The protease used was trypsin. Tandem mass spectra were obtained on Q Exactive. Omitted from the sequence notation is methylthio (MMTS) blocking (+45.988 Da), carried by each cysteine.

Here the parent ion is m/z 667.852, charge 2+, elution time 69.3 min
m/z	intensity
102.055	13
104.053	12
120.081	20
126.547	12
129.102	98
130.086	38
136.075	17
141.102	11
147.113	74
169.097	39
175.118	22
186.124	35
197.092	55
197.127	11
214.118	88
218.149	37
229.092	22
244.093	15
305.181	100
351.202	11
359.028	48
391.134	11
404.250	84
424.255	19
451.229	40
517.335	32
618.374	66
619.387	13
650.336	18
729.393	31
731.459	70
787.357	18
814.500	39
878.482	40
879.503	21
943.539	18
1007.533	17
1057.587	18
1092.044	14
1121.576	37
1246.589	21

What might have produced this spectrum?
1) VNNEM[+15.9949]LTIVSAK | confident, 99%

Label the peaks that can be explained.
102.055 E immonium, 104.053 M immonium, 129.102 y1-H2O, 130.086 y1-NH3, 147.113 y1, 186.124 a2, 197.092 b2-NH3, 214.118 b2, 218.149 y2, 229.092 internal NN, 244.093 internal NE, 305.181 y3, 404.250 y4, 517.335 y5, 618.374 y6, 731.459 y7, 814.500 y8-CH4SO, 943.539 y9-CH4SO, 1007.533 y9, 1057.587 y10-CH4SO, 1121.576 y10

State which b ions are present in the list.
b2.